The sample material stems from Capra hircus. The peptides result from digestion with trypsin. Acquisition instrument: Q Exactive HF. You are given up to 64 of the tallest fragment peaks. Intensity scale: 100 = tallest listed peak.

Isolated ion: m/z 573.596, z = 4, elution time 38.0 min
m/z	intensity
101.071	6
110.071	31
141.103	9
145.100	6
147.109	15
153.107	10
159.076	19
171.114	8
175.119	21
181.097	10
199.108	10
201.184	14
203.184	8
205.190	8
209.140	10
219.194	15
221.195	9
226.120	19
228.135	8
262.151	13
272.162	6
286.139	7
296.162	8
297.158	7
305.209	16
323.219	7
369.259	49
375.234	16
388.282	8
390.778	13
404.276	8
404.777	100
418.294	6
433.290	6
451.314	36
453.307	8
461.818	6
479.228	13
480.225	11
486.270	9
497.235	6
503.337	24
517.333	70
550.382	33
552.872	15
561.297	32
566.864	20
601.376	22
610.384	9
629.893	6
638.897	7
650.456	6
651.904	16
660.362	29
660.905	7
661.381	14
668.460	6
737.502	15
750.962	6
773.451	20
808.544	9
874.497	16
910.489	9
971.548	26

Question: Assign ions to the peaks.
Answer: 175.119 -> y1 | 262.151 -> y2 | 375.234 -> y3 | 561.297 -> y4 | 660.362 -> y5 | 773.451 -> y6 | 874.497 -> y7 | 971.548 -> y8 | 737.502 -> b1 | 369.259 -> b1++ | 808.544 -> b2 | 404.777 -> b2++ | 453.307 -> b3++ | 517.333 -> b4++ | 566.864 -> b5++ | 610.384 -> b6++ | 660.905 -> b7++ | 601.376 -> b6-H2O++ | 651.904 -> b7-H2O++ | 171.114 -> TP-CO internal | 181.097 -> TP-H2O internal | 199.108 -> TP internal | 226.120 -> PQ internal | 228.135 -> QV internal | 286.139 -> VE[Carbamidomethyl] internal | 101.071 -> imm Q

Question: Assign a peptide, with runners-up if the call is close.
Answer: [iTRAQ8plex]-K[iTRAQ8plex]APQVSTPTLVE[Carbamidomethyl]ISR
Reliability: high

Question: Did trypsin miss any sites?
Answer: The peptide has 1, after K1.

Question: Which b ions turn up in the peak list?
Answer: b1, b2, b3, b4, b5, b6 and b7.

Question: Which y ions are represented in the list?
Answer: y1, y2, y3, y4, y5, y6, y7 and y8.

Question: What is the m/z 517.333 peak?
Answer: What appears at m/z 517.333 is b4++, namely the first 4 residues (KAPQ), charge 2+.